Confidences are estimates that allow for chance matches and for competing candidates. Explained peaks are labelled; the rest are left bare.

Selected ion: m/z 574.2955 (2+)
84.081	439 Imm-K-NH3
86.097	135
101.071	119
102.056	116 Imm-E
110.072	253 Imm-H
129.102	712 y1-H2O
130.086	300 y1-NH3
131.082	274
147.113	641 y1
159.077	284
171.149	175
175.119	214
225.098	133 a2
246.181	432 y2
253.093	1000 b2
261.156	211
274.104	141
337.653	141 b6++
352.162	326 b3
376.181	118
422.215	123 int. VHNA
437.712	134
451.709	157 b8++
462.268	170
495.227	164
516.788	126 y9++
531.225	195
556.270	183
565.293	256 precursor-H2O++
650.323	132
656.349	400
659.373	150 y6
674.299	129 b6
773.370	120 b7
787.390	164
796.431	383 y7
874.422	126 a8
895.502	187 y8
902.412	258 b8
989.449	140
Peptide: DHVHNAVEVK
Confidence in the match: 0.99
PTMs: none
Calculated mass: 1146.5782 Da
Explained intensity: 66%
Backbone bonds with an ion: 8 of 9
Observed mass: 1146.576 Da

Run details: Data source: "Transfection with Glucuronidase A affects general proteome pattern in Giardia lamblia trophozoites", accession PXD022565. Sample source (organism): Giardia duodenalis assemblage B. Sample details: strain: WBC6; material: trophozoites; genotype: wild type (untransfected); medium: modified TYI-S-33. The protease used was trypsin. Fragmentation: HCD; instrument: Q Exactive HF.